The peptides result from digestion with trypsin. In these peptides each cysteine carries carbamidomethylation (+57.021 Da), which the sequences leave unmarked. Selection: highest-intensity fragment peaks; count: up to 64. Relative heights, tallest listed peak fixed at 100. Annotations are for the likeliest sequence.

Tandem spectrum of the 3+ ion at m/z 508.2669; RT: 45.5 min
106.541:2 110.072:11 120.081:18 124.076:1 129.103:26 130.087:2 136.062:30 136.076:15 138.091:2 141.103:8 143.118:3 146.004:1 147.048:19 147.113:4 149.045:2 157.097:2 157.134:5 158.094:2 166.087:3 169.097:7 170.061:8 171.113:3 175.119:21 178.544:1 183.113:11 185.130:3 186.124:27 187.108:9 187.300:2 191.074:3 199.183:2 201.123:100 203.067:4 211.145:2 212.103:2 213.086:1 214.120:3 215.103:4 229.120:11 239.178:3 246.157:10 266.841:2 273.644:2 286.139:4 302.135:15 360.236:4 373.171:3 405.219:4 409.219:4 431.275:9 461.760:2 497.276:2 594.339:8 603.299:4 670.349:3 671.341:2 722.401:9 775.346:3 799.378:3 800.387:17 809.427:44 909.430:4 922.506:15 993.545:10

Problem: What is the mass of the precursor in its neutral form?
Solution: Neutral mass: 1521.779 Da; formula: (m/z − 1.00728) × 3.

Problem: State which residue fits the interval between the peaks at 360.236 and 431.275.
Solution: Measured gap 71.039 versus residue mass 71.037: a match to alanine (A).

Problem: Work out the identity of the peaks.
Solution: 175.119 y1, 360.236 y3, 431.275 y4, 594.339 y5, 722.401 y6, 809.427 y7, 405.219 y7 2+, 922.506 y8, 461.760 y8 2+, 993.545 y9, 497.276 y9 2+, 229.120 b2, 158.094 y1-NH3, 201.123 a2, 143.118 internal VA-CO, 157.134 internal AL-CO, 171.113 internal VA, 185.130 internal AL, 186.124 internal GK, 187.108 internal DV-CO, 203.067 internal SD, 215.103 internal DV, 286.139 internal DVA, 302.135 internal SDV, 373.171 internal SDVA, 136.076 imm. Y

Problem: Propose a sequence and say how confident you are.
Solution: DLSDVALSQYAGKR
Certainty: almost certain

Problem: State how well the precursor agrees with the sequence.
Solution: Calc. m/z 508.2669, error +0.1 ppm.

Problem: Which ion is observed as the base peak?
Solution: That's a2 at m/z 201.123, in other words the first 2 residues (DL), charge 1+, minus CO.

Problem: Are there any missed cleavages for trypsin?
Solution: Count: 1. Location: after K13.